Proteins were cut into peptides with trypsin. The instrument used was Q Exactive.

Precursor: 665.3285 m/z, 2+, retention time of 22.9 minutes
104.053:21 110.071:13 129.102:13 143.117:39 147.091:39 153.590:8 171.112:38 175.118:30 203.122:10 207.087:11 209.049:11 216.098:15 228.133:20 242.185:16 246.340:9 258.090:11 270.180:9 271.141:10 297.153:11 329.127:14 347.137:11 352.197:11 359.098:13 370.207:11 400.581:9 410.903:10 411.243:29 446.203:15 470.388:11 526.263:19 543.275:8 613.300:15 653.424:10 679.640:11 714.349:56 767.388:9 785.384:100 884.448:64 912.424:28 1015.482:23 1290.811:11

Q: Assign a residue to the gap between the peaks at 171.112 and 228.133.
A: A residue mass of 57.021, that of glycine (G), matches the observed gap of 57.021.

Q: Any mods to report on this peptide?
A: Modifications to report: none.

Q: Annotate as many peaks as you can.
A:
m/z 175.12: y(1)
m/z 411.24: y(3)
m/z 526.26: y(4)
m/z 613.30: y(5)
m/z 714.35: y(6)
m/z 785.38: y(7)
m/z 884.45: y(8)
m/z 1015.48: y(9)
m/z 171.11: b(2)
m/z 228.13: b(3)
m/z 446.20: b(5)
m/z 767.39: y(7)-H2O
m/z 297.15: b(4)-H2O
m/z 143.12: a(2)
m/z 216.10: int(AGS)
m/z 347.14: int(AGSM)
m/z 104.05: immonium M
m/z 110.07: immonium H

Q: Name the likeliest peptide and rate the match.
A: VAGSMVATSDVHR, 0.99

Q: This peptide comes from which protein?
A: Putative 2,3-bisphosphoglycerate-independent phosphoglycerate mutase (apgM, A0A0K2GIS0), residues 248 to 260.

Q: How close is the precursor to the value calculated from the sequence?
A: Theory gives m/z 665.3326; the error is then -6.2 ppm.

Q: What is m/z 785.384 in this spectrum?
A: m/z 785.384 is y(7): the last 7 residues (ATSDVHR), charge 1+.